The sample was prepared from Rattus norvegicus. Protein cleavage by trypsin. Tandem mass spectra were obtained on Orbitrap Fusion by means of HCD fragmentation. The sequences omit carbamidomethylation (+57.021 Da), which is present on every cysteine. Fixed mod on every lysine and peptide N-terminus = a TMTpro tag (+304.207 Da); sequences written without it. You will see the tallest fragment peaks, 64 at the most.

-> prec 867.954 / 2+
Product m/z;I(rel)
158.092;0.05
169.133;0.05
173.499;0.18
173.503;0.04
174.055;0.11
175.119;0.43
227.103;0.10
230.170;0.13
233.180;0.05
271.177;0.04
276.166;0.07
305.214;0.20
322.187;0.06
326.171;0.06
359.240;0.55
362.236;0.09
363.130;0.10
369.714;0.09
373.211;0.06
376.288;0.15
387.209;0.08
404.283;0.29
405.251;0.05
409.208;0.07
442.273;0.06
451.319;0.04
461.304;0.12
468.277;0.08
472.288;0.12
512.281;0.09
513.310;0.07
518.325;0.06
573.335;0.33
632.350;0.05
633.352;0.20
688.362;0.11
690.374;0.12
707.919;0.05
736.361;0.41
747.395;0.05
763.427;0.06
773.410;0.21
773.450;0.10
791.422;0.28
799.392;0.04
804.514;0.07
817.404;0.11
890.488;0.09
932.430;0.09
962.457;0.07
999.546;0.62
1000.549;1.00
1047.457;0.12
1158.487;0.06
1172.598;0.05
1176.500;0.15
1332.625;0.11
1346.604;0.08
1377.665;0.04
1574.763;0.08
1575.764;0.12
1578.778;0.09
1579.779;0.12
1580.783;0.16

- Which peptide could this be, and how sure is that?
  VCGDPEVTVDALR
Assignment confidence: 99%

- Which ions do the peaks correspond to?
  y(9) = 999.546; y(3) = 359.240; y(1) = 175.119; b(4) = 736.361; y(5) = 573.335; b(1) = 404.283; cleaved tag = 305.214; a(1) = 376.288; y(7) = 773.450; b(6) = 962.457; internal-PEV = 326.171; y(1)-NH3 = 158.092; y(2)-NH3 = 271.177

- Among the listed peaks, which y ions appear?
  y1, y3, y5, y7 and y9.